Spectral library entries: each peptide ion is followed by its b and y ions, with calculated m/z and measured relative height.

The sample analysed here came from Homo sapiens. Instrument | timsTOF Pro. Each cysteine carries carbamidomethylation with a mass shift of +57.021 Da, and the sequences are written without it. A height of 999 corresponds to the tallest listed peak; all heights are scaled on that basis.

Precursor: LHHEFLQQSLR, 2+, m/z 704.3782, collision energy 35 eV
(517.252 : 322) (b4)
(631.352 : 838) (y5)
(664.320 : 677) (b5)
(744.436 : 999) (y6)
(777.404 : 467) (b6)
(891.505 : 580) (y7)
(1020.547 : 338) (y8)
(1120.553 : 338) (b9)
(1157.606 : 403) (y9)

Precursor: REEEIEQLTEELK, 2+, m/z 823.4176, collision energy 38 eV
(260.197 : 400) (y2)
(286.151 : 331) (b2)
(389.239 : 579) (y3)
(415.194 : 317) (b3)
(518.282 : 586) (y4)
(619.330 : 331) (y5)
(657.320 : 517) (b5)
(732.414 : 351) (y6)
(786.363 : 572) (b6)
(914.421 : 407) (b7)
(1027.505 : 999) (b8)
(1102.599 : 234) (y9)
(1128.553 : 393) (b9)
(1257.596 : 351) (b10)
(1360.684 : 145) (y11)
(1386.638 : 83) (b11)
(1499.722 : 282) (b12)

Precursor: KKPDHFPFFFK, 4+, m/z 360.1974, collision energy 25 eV
(257.197 : 590) (b2)
(294.181 : 999) (y2)
(354.250 : 527) (b3)
(377.206 : 999) (b6^2)
(441.250 : 418) (y3)
(469.277 : 409) (b4)
(588.318 : 354) (y4)
(606.336 : 463) (b5)
(685.371 : 218) (y5)
(753.404 : 345) (b6)
(850.457 : 563) (b7)

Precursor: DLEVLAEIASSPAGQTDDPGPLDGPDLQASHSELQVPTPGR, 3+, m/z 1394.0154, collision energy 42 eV
(457.229 : 759) (b4)
(527.294 : 999) (y5)
(626.362 : 291) (y6)
(641.350 : 948) (b6)
(770.393 : 607) (b7)
(867.505 : 303) (y8)
(883.477 : 594) (b8)
(954.514 : 139) (b9)
(1184.598 : 506) (y23^2)
(1299.625 : 771) (y25^2)
(1570.250 : 126) (y31^2)

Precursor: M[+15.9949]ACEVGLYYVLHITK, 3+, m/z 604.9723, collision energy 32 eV
(361.245 : 375) (y3)
(379.110 : 208) (b3)
(437.263 : 425) (y7^2)
(498.303 : 616) (y4)
(508.153 : 999) (b4)
(518.795 : 383) (y8^2)
(575.337 : 658) (y9^2)
(603.848 : 766) (y10^2)
(607.221 : 400) (b5)
(611.388 : 208) (y5)
(653.382 : 258) (y11^2)
(664.243 : 391) (b6)
(710.456 : 591) (y6)
(717.903 : 350) (y12^2)
(777.327 : 108) (b7)
(783.378 : 216) (b13^2)
(833.437 : 250) (y14^2)
(873.519 : 866) (y7)
(940.390 : 566) (b8)
(1036.583 : 500) (y8)
(1206.688 : 208) (y10)

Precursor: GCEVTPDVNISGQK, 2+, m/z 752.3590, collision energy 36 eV
(332.193 : 885) (y3)
(347.102 : 999) (b3)
(419.225 : 614) (y4)
(446.170 : 328) (b4)
(532.309 : 171) (y5)
(547.218 : 628) (b5)
(646.352 : 300) (y6)
(745.420 : 728) (y7)
(860.447 : 157) (y8)
(957.500 : 871) (y9)
(1058.548 : 171) (y10)

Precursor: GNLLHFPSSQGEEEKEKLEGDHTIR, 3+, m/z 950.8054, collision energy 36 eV
(398.240 : 463) (b4)
(526.310 : 548) (y4)
(535.299 : 853) (b5)
(682.367 : 962) (b6)
(698.358 : 536) (y6)
(727.884 : 999) (y12^2)
(827.397 : 707) (b15^2)
(827.401 : 670) (y7)
(940.485 : 597) (y8)
(953.484 : 853) (b9)
(955.966 : 707) (b17^2)
(992.982 : 524) (y17^2)
(1036.498 : 621) (y18^2)
(1068.580 : 621) (y9)
(1085.025 : 816) (y19^2)
(1158.559 : 695) (y20^2)

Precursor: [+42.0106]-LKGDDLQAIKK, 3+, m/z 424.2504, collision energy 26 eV
(275.208 : 302) (y2)
(284.197 : 463) (b2)
(286.140 : 588) (b5^2)
(294.197 : 224) (y5^2)
(341.218 : 349) (b3)
(388.292 : 213) (y3)
(408.253 : 302) (y7^2)
(456.245 : 473) (b4)
(459.329 : 593) (y4)
(494.277 : 125) (y9^2)
(571.272 : 999) (b5)
(587.388 : 390) (y5)
(684.356 : 62) (b6)
(700.472 : 343) (y6)
(815.499 : 370) (y7)
(883.452 : 276) (b8)
(987.547 : 166) (y9)

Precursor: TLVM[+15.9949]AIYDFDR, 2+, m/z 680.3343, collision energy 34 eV
(215.139 : 291) (b2)
(290.146 : 91) (y2)
(314.207 : 265) (b3)
(437.214 : 342) (y3)
(461.243 : 465) (b4)
(532.280 : 188) (b5)
(552.241 : 117) (y4)
(715.305 : 999) (y5)
(828.389 : 211) (y6)
(899.426 : 385) (y7)
(1046.461 : 183) (y8)
(1145.530 : 31) (y9)
(1185.550 : 211) (b10)

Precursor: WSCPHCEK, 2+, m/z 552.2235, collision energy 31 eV
(276.155 : 999) (y2)
(436.186 : 558) (y3)
(668.261 : 623) (b5)
(828.292 : 428) (b6)
(917.360 : 389) (y7)
(957.334 : 156) (b7)

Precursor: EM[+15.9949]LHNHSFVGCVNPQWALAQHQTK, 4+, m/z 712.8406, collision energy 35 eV
(257.143 : 579) (y4^2)
(277.085 : 188) (b2)
(356.690 : 492) (y6^2)
(376.219 : 760) (y3)
(389.669 : 420) (b6^2)
(390.169 : 449) (b3)
(413.233 : 586) (y7^2)
(433.185 : 543) (b7^2)
(448.751 : 369) (y8^2)
(506.719 : 514) (b8^2)
(513.278 : 485) (y4)
(527.228 : 369) (b4)
(541.791 : 521) (y9^2)
(556.253 : 521) (b9^2)
(584.764 : 442) (b10^2)
(605.820 : 652) (y10^2)
(641.271 : 413) (b5)
(641.337 : 87) (y5)
(654.346 : 550) (y11^2)
(664.779 : 999) (b11^2)
(711.368 : 420) (y12^2)
(712.374 : 724) (y6)
(714.313 : 637) (b12^2)
(760.902 : 398) (y13^2)
(771.335 : 608) (b13^2)
(778.330 : 427) (b6)
(825.458 : 507) (y7)
(865.362 : 362) (b7)
(869.428 : 528) (y15^2)
(883.891 : 427) (b15^2)
(896.495 : 709) (y8)
(918.962 : 413) (y16^2)
(992.497 : 188) (y17^2)
(1012.431 : 239) (b8)
(1012.449 : 72) (b17^2)
(1082.574 : 217) (y9)
(1104.509 : 72) (b19^2)
(1111.499 : 413) (b9)
(1161.563 : 304) (y20^2)
(1168.539 : 427) (b20^2)
(1210.633 : 297) (y10)
(1307.686 : 166) (y11)
(1328.551 : 145) (b11)

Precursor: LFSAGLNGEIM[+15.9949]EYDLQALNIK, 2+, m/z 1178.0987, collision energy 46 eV
(260.197 : 276) (y2)
(348.192 : 808) (b3)
(374.240 : 999) (y3)
(476.250 : 489) (b5)
(487.324 : 903) (y4)
(558.361 : 553) (y5)
(589.334 : 244) (b6)
(686.420 : 627) (y6)
(703.377 : 521) (b7)
(760.399 : 478) (b8)
(799.504 : 393) (y7)
(889.441 : 733) (b9)
(914.531 : 478) (y8)
(1002.525 : 861) (b10)
(1077.594 : 468) (y9)
(1149.561 : 276) (b11)
(1206.636 : 223) (y10)
(1353.672 : 106) (y11)

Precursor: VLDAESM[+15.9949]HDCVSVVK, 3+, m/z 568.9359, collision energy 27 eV
(472.237 : 999) (y8^2)
(531.350 : 254) (y5)
(545.755 : 471) (y9^2)
(589.271 : 509) (y10^2)
(637.263 : 594) (b11^2)
(653.792 : 471) (y11^2)
(689.310 : 613) (y12^2)
(691.381 : 226) (y6)
(746.824 : 971) (y13^2)
(803.366 : 547) (y14^2)
(806.408 : 641) (y7)
(943.467 : 594) (y8)

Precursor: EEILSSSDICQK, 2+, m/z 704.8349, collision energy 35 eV
(259.092 : 420) (b2)
(275.171 : 340) (y2)
(372.177 : 840) (b3)
(435.202 : 333) (y3)
(485.261 : 188) (b4)
(548.286 : 999) (y4)
(663.313 : 420) (y5)
(750.345 : 963) (y6)
(837.377 : 586) (y7)
(861.384 : 195) (b8)
(924.409 : 840) (y8)
(1037.493 : 319) (y9)
(1150.577 : 203) (y10)
(1262.557 : 333) (b11)